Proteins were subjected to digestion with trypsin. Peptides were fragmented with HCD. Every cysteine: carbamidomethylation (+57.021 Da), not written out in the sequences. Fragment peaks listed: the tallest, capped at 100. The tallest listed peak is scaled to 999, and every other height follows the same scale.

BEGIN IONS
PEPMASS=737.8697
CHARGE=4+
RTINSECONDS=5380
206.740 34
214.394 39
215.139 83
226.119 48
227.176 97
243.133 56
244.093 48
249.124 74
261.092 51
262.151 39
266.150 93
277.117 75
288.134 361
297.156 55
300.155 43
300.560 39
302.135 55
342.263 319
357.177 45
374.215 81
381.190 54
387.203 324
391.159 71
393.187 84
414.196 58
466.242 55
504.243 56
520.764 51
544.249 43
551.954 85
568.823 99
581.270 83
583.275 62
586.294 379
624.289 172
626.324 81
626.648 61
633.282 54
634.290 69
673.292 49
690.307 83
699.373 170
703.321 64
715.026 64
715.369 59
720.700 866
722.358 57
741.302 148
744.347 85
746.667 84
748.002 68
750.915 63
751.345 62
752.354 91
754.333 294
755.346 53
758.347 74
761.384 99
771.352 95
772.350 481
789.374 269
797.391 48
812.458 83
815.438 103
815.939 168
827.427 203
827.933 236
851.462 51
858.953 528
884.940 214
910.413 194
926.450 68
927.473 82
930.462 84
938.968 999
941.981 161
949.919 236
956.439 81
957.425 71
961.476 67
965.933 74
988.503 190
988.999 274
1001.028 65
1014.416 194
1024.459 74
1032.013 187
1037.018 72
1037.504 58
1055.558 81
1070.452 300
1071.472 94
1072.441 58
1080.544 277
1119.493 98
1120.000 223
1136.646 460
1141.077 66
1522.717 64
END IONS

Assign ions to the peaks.
374.215  y3 +QAR
586.294  y5 +PD
699.373  y6 +L
812.458  y7 +L
1136.646  y10 +PQV
568.823  y10++
750.915  y13++ +NIH
815.438  y14++ +E
858.953  y15++ +S
938.968  y16++ +C
988.503  y17++ +V
1032.013  y18++ +S
1080.544  y19++ +P
720.700  y19+++
277.117  b2 +FE
391.159  b3 +N
504.243  b4 +L
633.282  b5 +E
690.307  b6 +G
789.374  b7 +V
930.462  y16-NH3++
772.350  b7-NH3
956.439  b9-NH3
249.124  a2
761.384  a7
215.139  internal-LE-CO
226.119  internal-PQ
227.176  internal-LL
243.133  internal-LE
244.093  internal-EN
300.155  internal-LEG
357.177  internal-ENL
414.196  internal-NLEG
815.939  y14++ M+1
988.999  y17++ M+1

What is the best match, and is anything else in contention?
1. FENLEGVPSVCSENIHPQVLLPDQAR (99%)

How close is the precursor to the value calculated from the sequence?
Calculated m/z: 737.8697; error: 0.0 ppm.

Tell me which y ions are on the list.
y3, y5, y6, y7, y10, y13, y14, y15, y16, y17, y18 and y19.

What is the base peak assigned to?
The signal at m/z 938.968 is annotated y16++: the last 16 residues (CSENIHPQVLLPDQAR), charge 2+.

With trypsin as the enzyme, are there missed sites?
Missed cleavages: none.